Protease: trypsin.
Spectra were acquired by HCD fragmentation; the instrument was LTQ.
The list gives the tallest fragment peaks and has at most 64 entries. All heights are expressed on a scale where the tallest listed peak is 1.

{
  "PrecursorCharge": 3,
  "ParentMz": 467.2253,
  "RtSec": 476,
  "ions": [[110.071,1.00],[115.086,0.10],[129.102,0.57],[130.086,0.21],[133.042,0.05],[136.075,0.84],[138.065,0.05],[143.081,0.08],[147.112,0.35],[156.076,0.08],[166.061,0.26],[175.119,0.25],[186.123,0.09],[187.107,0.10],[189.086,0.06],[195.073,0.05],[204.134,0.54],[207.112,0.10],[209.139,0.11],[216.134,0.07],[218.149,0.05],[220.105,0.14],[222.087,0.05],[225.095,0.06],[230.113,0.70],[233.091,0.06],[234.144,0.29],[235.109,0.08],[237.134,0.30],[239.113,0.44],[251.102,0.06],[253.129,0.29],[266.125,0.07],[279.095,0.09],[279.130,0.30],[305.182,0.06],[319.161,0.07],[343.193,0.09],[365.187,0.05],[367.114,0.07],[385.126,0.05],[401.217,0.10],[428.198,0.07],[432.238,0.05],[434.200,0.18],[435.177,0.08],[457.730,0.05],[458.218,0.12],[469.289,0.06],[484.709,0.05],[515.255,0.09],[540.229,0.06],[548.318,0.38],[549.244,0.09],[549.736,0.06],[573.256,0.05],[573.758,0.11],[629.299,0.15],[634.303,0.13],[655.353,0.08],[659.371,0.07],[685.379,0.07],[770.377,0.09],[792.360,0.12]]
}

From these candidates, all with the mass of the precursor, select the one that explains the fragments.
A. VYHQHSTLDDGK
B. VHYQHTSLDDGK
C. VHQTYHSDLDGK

Candidate C. Per candidate, the matched b and y ions number 3 for A, 5 for B and 9 for C.

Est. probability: 0.99
Fragment assignments:
mz,ion
110.071,Imm-H
129.102,y1-H2O
130.086,y1-NH3
136.075,Imm-Y
147.112,y1
186.123,y2-H2O
187.107,y2-NH3
204.134,y2
209.139,a2
237.134,b2
319.161,y3
365.187,b3
432.238,y4
434.200,y11 3+
484.709,b8 2+
573.256,y10-H2O 2+
573.758,y10-NH3 2+
629.299,b5
634.303,y6